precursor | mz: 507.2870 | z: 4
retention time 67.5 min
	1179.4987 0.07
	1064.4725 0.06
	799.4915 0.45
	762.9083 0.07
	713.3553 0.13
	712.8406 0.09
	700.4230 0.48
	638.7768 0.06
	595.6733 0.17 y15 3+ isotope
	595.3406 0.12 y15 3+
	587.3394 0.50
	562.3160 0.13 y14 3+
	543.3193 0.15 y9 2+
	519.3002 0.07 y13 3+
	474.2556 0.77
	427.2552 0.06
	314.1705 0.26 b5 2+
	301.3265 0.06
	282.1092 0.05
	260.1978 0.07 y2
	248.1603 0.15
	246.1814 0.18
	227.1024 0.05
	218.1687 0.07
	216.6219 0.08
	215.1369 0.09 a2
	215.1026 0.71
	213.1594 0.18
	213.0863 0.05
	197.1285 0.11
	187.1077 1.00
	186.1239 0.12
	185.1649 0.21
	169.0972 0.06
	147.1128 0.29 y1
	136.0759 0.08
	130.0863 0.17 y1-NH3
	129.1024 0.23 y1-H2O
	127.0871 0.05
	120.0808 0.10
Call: ELVERNSLLERENALLK
Chance of being right: 90%
Other candidates: none found
PTMs: none; Calculated monoisotopic mass: 2025.1219 Da; Precursor error: -1.5 ppm; Bonds covered: 7 of 16; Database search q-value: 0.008; From protein: TSC22 domain family protein 2 (Tsc22d2, E9Q7M2); Protein's organism: Mus musculus; Observed mass: 2025.119 Da
Apparently also in the isolation window: DVVILPETK (2+), giving 215.1026 (b2), 248.1603 (y2), 427.2552 (b4), 474.2556 (y4), 587.3394 (y5), 700.4230 (y6), 799.4915 (y7)

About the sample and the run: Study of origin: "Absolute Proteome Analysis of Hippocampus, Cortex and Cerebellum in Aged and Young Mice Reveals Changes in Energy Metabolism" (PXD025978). Organism(s): Mus musculus. Sample conditions: strain: C57BL/10J; extract: SDS lysate, MED FASP LysC and trypsin digest. Protein digestion was performed with trypsin. Spectra were acquired by HCD fragmentation; the instrument was Q Exactive HF.